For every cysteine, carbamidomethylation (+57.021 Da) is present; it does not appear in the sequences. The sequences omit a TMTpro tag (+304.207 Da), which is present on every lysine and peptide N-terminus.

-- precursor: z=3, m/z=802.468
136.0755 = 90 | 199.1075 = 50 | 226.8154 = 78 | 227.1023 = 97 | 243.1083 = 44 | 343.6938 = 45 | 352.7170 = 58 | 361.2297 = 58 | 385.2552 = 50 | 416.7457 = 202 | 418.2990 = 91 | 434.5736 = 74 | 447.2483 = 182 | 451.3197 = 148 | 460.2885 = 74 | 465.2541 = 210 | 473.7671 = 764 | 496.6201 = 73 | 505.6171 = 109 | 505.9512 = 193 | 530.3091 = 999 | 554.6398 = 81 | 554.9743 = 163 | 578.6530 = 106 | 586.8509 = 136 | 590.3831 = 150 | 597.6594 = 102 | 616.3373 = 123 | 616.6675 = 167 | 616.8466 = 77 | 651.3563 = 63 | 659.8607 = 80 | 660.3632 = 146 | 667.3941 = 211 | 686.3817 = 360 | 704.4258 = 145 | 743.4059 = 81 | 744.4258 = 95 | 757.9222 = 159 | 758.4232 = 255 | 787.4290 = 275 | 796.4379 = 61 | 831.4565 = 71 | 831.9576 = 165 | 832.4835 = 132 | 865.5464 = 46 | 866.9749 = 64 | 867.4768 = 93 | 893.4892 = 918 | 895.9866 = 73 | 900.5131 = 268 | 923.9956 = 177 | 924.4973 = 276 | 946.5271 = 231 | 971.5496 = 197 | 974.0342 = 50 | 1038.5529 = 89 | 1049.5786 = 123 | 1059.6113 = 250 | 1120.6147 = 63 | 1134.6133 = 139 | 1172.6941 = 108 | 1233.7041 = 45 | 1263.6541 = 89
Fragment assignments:
451.3197: y(1)
667.3941: y(3)
796.4379: y(4)
893.4892: y(5)
447.2483: y(5)++
1049.5786: y(7)
1120.6147: y(8)
1233.7041: y(9)
418.2990: b(1)
590.3831: b(3)
704.4258: b(4)
832.4835: b(5)
946.5271: b(6)
1059.6113: b(7)
1172.6941: b(8)
Peptide matches:
  ITANQNLIIAGVPESEK	firm
PTMs: only the fixed ones
Chemical formula: C94[13C]14H183N23[15N]4O33
Monoisotopic mass: 2404.3823 Da
Intensity explained: 27%
Bond coverage: 13 of 16
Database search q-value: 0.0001
Neutral mass: 2404.382 Da

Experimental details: Digestion of the proteins employed trypsin. Data acquired on Orbitrap Fusion Lumos.